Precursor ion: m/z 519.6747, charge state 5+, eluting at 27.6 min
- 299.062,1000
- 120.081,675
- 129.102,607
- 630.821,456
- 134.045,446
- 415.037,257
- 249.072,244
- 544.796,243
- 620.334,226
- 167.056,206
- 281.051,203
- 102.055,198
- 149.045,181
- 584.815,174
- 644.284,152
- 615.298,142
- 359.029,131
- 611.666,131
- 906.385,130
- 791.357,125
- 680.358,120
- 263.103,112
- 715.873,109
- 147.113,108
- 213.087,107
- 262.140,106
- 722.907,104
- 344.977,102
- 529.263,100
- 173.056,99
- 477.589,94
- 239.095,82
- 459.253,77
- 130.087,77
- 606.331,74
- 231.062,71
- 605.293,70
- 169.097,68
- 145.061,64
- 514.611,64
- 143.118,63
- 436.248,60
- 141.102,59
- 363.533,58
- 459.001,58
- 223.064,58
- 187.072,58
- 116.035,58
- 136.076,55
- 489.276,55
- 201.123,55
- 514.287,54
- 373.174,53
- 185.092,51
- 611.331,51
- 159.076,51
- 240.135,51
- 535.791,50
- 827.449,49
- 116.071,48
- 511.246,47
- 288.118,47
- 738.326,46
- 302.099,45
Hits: {"KVEEEFPDLSKHNNHMAKVLTK": "60%"}
Precursor neutral mass: 2593.337 Da
Annotated peaks:
102.055  E immonium
116.071  y2-NH3++
120.081  F immonium
129.102  y1-H2O+
130.087  y1-NH3+
147.113  y1+
373.174  b6-NH3++
611.666  y16+++
615.298  b5+

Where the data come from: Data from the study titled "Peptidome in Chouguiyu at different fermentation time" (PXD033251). Species sampled: Siniperca chuatsi. Conditions of this sample: material: fermented fish (Chouguiyu); treatment: spontaneous fermentation; time: 8 days fermentation; extract: peptide extract (0.01 M HCl, ethanol deproteinised). No protease was added before measurement. Acquired on Q Exactive HF with HCD.